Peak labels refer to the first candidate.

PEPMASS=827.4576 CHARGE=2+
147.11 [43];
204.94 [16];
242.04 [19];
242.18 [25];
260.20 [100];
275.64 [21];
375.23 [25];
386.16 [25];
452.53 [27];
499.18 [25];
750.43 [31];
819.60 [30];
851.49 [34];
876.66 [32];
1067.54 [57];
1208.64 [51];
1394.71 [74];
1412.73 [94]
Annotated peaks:
y1 +K	147.11
y2 +L	260.20
y3 +D	375.23
y6 +YIV	750.43
y7 +T	851.49
y10 +EEV	1208.64
y12 +GF	1412.73
b2 +KL	242.18
b9	1067.54
b12 +IVD	1394.71
Putative peptide: KLGFEEVTYIVDLK, probability 99%
Mods: none | Chemical formula: C78H124N16O23 | Calculated mass: 1652.9025 Da | Precursor error: -1.1 ppm | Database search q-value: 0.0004 | From protein: Sterol carrier protein 2 (SCP2, Q9FMN0) | Protein's organism: Arabidopsis thaliana | Observed mass: 1652.901 Da | Residues the ladder does not order: K1-L2, G3-F4, E5-V7, I10-V11

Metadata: The sample is from Arabidopsis thaliana. Proteolysis: trypsin.